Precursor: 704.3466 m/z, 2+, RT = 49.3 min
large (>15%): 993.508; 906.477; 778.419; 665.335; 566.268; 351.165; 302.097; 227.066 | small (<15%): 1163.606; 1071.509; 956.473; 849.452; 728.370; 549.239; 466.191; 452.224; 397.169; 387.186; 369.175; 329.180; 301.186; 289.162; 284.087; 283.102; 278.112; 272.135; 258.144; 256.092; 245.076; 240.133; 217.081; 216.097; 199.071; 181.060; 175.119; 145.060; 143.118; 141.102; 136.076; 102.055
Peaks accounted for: y1 (175.119); y2 (289.162); y3 (452.224); y4 (566.268); y5 (665.335); y6 (778.419); y7 (849.452); y8 (906.477); y9 (993.508); y11 (1163.606); b2 (245.076); b3 (302.097); b10 (956.473); y2-NH3 (272.135); y4-NH3 (549.239); b2-H2O (227.066); b3-H2O (284.087); b4-H2O (397.169); a1 (102.055); a2 (217.081); int. SG (145.060); int. SGA (216.097); int. GIS-H2O (240.133); int. GIS (258.144); int. NY (278.112); int. ISGA (329.180); immonium Y (136.076)
Best hit: EN(+0.98)GISGALVNYNR 0.98
Modified residues: deamidation on N2
Formula: C59H94N18O22
Calculated monoisotopic mass: 1406.6790 Da
Explained intensity: 79%
Residues the ladder does not order: E1-N2

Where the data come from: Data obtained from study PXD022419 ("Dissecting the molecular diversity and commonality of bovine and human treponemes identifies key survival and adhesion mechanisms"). Sample conditions: material: cell pellet. Protease: trypsin. Measured on Q Exactive.